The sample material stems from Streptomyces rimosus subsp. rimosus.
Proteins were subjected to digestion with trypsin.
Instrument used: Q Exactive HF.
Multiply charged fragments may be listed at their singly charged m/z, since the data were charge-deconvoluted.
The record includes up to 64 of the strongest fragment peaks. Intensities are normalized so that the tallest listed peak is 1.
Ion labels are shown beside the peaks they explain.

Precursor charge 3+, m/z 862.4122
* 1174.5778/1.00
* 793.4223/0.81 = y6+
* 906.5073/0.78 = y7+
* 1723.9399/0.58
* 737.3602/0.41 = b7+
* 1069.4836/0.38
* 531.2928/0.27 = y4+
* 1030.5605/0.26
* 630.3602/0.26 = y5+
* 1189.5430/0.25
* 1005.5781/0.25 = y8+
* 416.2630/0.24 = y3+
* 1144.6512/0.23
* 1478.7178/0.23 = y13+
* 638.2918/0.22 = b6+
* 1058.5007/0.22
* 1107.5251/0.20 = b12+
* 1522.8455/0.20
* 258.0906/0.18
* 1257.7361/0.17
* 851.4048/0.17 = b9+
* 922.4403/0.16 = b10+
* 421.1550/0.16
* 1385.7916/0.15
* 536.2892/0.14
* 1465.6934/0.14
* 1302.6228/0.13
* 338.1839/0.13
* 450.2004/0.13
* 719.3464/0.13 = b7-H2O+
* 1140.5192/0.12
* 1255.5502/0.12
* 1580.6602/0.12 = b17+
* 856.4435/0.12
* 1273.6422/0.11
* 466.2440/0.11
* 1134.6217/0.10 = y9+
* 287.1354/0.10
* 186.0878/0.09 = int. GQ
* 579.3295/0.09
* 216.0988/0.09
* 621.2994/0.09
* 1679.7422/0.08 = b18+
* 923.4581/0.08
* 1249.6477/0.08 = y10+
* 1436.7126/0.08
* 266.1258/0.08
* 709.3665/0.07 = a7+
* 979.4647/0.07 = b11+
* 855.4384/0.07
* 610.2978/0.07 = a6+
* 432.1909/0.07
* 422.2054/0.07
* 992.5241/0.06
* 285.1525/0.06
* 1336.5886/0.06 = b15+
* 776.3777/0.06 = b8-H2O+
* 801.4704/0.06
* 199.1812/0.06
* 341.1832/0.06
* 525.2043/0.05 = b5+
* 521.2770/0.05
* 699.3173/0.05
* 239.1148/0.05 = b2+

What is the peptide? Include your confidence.
HTGDNLVGGAGQGGDDEVIYVDLQR
How sure: very strong, 99%
Could also be: -

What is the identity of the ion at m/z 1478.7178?
That's y13+ at m/z 1478.7178, in other words the last 13 residues (GGDDEVIYVDLQR), charge 1+.

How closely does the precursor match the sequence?
theoretical_mz=862.4124; error=-0.2 ppm.